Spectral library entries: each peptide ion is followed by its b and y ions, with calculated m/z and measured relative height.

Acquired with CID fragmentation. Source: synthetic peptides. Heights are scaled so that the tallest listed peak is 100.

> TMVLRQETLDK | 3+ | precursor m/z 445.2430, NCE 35
616.837 4 y10²⁺
551.317 100 y9²⁺
501.783 10 y8²⁺
429.729 1 b7²⁺
332.164 2 b3
233.095 9 b2

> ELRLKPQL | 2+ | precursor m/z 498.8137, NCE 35
754.493 3 y6
737.467 5 b6
640.414 72 b5
598.392 3 y5
512.319 7 b4
485.308 5 y4
434.292 100 y7²⁺
433.266 26 b7²⁺
399.235 8 b3
377.750 16 y6²⁺
369.237 6 b6²⁺
357.213 48 y3
260.160 3 y2
243.134 5 b2

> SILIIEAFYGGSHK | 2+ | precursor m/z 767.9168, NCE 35
1388.721 16 b13
1334.710 8 y12
1221.626 20 y11
1164.630 3 b11
1108.542 100 y10
1107.609 9 b10
1050.587 6 b9
995.458 96 y9
887.524 10 b8
866.416 57 y8
795.378 54 y7
740.455 28 b7
724.401 10 y13²⁺
694.864 4 b13²⁺
669.418 19 b6
667.859 70 y12²⁺
648.310 43 y6
611.317 42 y11²⁺
554.775 8 y10²⁺
540.376 13 b5
498.233 6 y9²⁺
485.247 38 y5
433.711 3 y8²⁺
428.225 15 y4
427.292 36 b4
371.204 6 y3
314.207 44 b3
284.172 6 y2

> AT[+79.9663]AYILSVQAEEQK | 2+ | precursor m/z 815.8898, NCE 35
1484.667 3 b13
1378.721 2 y12
1356.608 2 b12
1307.684 7 y11
1227.566 6 b11
1144.621 31 y10
1098.523 4 b10
1031.537 69 y9
1027.486 4 b9
918.453 100 y8
899.427 4 b8
831.421 28 y7
800.359 3 b7
780.371 16 y13²⁺
732.352 45 y6
713.327 9 b6
689.864 4 y12²⁺
654.346 3 y11²⁺
604.294 30 y5
600.243 4 b5
533.257 23 y4
516.272 2 y9²⁺
487.159 7 b4
459.730 2 y8²⁺
404.214 13 y3
324.096 3 b3
275.171 3 y2
253.058 3 b2